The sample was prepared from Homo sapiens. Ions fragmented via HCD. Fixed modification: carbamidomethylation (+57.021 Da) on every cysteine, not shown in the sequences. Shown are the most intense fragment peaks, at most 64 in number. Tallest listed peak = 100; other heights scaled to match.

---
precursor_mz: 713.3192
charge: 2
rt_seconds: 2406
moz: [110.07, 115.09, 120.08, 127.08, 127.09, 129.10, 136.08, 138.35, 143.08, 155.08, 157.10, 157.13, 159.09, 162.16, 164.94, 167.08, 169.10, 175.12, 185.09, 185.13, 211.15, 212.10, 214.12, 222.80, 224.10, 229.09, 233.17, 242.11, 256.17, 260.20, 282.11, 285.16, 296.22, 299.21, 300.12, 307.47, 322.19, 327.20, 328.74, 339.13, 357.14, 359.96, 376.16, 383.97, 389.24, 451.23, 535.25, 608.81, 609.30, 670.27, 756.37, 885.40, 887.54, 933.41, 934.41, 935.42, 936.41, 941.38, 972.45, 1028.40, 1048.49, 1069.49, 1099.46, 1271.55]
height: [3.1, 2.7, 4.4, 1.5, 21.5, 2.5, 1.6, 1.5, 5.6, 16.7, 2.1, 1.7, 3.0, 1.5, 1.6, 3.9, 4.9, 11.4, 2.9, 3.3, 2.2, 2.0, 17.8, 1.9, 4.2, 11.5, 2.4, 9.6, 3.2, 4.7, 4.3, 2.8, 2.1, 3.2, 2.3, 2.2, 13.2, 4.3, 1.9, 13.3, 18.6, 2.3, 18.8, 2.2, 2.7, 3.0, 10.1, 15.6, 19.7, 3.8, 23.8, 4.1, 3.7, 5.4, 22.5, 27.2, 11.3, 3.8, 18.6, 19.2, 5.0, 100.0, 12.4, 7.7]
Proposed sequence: GPSDPSEFGTEFR (0.99)
Formula: C62H88N16O23 | Monoisotopic mass: 1424.6208 Da | Precursor mass error: +2.1 ppm | Measured neutral mass: 1424.624 Da | Order taken from the database: G1-P2, G9-T10
Interpreted peaks:
175.12  y1
322.19  y2
451.23  y3
609.30  y5
756.37  y6
885.40  y7
972.45  y8
1069.49  y9
535.25  y9^2
1271.55  y11
155.08  b2
242.11  b3
357.14  b4
670.27  b7
224.10  b3-H2O
339.13  b4-H2O
127.09  a2
214.12  a3
157.10  internal PS-CO
167.08  internal PS-H2O
185.09  internal PS
282.11  internal PSD-H2O
300.12  internal PSD
120.08  Imm-F